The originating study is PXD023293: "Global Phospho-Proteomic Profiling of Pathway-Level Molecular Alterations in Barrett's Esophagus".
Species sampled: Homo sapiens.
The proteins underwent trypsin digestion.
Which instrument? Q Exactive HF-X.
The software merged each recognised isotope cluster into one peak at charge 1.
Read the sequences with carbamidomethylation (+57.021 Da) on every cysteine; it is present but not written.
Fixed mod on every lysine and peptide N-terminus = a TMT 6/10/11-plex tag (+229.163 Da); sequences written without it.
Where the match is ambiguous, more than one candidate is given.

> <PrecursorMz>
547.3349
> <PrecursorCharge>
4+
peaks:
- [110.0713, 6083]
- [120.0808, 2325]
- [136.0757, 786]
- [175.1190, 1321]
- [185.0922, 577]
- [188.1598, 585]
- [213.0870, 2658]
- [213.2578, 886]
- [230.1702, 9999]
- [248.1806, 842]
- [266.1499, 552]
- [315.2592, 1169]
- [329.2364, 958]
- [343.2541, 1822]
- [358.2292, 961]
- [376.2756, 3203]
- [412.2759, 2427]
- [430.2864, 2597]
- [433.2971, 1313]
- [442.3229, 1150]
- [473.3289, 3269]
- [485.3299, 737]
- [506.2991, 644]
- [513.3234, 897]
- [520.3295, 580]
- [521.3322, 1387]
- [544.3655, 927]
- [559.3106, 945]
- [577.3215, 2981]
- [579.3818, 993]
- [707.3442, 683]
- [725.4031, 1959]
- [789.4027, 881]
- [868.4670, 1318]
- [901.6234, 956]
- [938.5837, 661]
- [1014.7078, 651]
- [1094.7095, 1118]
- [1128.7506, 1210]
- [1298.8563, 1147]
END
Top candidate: ISM[Oxidation]PDVGLNLKAPK (0.99)
Theoretical neutral mass: 2185.3113 Da
Mass error: -0.4 ppm
Cleavages seen: 11 of 13
Protein: Neuroblast differentiation-associated protein AHNAK (AHNAK, Q09666)
Measured neutral mass: 2185.310 Da
Order taken from the database: P4-D5, G7-L8
Matched peaks: {"whole tag": 230.1702, "a1": 315.2592, "b1": 343.2541, "y1": 376.2756, "b2-H2O": 412.2759, "b2": 430.2864, "y2": 473.3289, "b3-CH4SO": 513.3234, "y3": 544.3655, "b3-H2O": 559.3106, "b3": 577.3215, "b5-CH4SO": 725.4031, "b5": 789.4027, "y4": 901.6234, "y5": 1014.7078, "y6": 1128.7506, "y8": 1298.8563}